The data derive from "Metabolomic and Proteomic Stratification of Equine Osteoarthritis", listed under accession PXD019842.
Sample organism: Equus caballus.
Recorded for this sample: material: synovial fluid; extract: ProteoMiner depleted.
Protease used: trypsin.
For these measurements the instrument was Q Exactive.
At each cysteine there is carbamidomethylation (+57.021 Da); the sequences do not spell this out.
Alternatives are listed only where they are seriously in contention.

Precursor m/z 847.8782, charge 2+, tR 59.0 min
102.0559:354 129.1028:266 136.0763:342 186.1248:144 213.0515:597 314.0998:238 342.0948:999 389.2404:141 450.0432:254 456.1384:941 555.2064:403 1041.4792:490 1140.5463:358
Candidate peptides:
1) DN[-17.0265]ENVVGEYSSELEK: tentative
Neutral mass: 1693.742 Da
Labelled peaks:
ion	m/z
b3	342.0948
b4	456.1384
b2	213.0515
y9	1041.4792
b5	555.2064
y10	1140.5463
E immonium	102.0559
Y immonium	136.0763
y1-H2O	129.1028
a3	314.0998
y3	389.2404